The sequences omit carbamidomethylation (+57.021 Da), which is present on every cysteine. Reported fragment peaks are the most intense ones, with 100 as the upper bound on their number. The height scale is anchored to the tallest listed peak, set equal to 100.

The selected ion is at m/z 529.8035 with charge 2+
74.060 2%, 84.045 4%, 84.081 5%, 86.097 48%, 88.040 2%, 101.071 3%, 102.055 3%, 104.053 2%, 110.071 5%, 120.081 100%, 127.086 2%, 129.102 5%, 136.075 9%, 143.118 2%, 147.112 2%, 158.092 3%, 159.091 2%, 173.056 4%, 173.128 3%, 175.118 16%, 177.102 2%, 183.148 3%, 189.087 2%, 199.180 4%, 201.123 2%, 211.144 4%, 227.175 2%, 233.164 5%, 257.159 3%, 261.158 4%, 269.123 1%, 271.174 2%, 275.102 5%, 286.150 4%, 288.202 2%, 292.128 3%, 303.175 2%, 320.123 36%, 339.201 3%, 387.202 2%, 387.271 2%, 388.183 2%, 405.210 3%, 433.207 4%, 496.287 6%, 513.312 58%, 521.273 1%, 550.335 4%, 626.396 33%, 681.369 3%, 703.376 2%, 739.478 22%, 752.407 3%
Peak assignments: {"immonium Q-NH3": 84.045, "immonium L/I": 86.097, "a1": 88.040, "immonium Q": 101.071, "immonium F": 120.081, "y1-NH3": 158.092, "b2": 173.056, "y1": 175.118, "int(IP-CO)": 183.148, "int(II-CO)": 199.180, "int(IP)": 211.144, "int(II)": 227.175, "int(FI-CO)": 233.164, "y4^2": 257.159, "int(FI)": 261.158, "y2-NH3": 286.150, "a3": 292.128, "y2": 303.175, "b3": 320.123, "int(PIQ)": 339.201, "a4": 405.210, "b4": 433.207, "y4-NH3": 496.287, "y4": 513.312, "y5": 626.396, "y6": 739.478}
Candidate: DGFIIPIQR (very high)
Molecular formula: C49H79N13O13
Matched intensity: 84%
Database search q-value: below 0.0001
Taxon: Phaeodactylum tricornutum
Measured neutral mass: 1057.592 Da

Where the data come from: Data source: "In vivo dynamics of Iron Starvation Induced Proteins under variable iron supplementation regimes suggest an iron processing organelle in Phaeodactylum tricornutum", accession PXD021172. The sample derives from Phaeodactylum tricornutum. Experimental condition: material: cells. enzyme=trypsin. The mass spectrometer was Q Exactive Plus.